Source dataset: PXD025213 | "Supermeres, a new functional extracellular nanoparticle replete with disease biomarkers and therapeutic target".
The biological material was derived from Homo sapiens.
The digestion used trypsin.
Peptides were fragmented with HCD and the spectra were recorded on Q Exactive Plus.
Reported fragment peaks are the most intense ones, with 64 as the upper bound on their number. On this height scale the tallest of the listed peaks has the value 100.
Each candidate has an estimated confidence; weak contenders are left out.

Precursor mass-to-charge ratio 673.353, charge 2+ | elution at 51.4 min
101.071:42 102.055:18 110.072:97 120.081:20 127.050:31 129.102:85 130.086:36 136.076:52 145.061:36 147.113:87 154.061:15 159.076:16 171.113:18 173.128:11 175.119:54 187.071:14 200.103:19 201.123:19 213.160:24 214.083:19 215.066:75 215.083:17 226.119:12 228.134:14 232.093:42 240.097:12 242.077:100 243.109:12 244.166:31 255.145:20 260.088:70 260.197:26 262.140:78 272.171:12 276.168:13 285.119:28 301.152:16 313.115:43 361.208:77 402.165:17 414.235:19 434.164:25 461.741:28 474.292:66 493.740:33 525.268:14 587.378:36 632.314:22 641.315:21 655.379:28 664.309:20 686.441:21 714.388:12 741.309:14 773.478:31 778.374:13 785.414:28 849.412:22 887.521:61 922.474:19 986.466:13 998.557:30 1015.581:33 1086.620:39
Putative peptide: [+57.0215]-DSAQNSVIIVDK (likely, 65%); else D[+57.0215]SAQNSVIIVDK (long shot, 10%)
Neutral mass: 1344.691 Da
Peak labels (best match):
  101.071 imm. Q
  129.102 y1-H2O+
  130.086 y1-NH3+
  145.061 a1+
  147.113 y1+
  159.076 SA internal
  200.103 AQ internal
  213.160 VI internal
  232.093 a2+
  242.077 b2-H2O+
  243.109 QN internal
  260.088 b2+
  262.140 y2+
  301.152 NSV internal
  313.115 b3-H2O+
  361.208 y3+
  414.235 NSVI internal
  474.292 y4+
  587.378 y5+
  686.441 y6+
  773.478 y7+
  887.521 y8+
  998.557 y9-NH3+
  1015.581 y9+
  1086.620 y10+